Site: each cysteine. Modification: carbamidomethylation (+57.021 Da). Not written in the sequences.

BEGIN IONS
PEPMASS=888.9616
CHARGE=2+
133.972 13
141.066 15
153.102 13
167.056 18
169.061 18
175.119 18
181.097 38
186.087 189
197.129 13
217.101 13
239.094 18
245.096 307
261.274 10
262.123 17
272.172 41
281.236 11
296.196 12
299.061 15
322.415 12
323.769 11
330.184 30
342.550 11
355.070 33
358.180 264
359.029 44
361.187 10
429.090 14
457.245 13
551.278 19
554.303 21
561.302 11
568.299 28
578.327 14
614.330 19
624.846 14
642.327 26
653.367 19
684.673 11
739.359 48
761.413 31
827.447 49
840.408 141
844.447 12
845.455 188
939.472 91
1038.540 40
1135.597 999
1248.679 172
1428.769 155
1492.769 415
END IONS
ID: ANVPM[Oxidation]LPVVTSTSTSTR, 98%
Modifications: oxidation on M5
Elemental formula: C74H129N21O27S
Bond coverage: 10 of 16
Neutral mass: 1775.909 Da
Assignments: {"b2-NH3": 169.06, "y1": 175.12, "b2": 186.09, "int(VP)": 197.13, "int(PM[Oxidation]-CO)": 217.10, "int(PM[Oxidation])": 245.10, "int(PVV)": 296.20, "int(PM[Oxidation]L)": 358.18, "int(VPM[Oxidation]L)": 457.25, "y5": 551.28, "int(PM[Oxidation]LPV)": 554.30, "y11 2+": 568.30, "b6-CH4SO": 578.33, "a6": 614.33, "y12 2+": 624.85, "b6": 642.33, "int(PM[Oxidation]LPVV)": 653.37, "y7": 739.36, "y8": 840.41, "y9": 939.47, "y10": 1038.54, "y11": 1135.60, "y12": 1248.68, "y14-CH4SO": 1428.77, "y14": 1492.77}

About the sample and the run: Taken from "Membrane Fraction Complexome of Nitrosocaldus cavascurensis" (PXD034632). Sample source (organism): Candidatus Nitrosocaldus cavascurensis. Peptides were produced with trypsin as the protease. Acquisition was done on Q Exactive HF. The peak lists were processed by MaxQuant, which moves fragments of known charge to their 1+ m/z.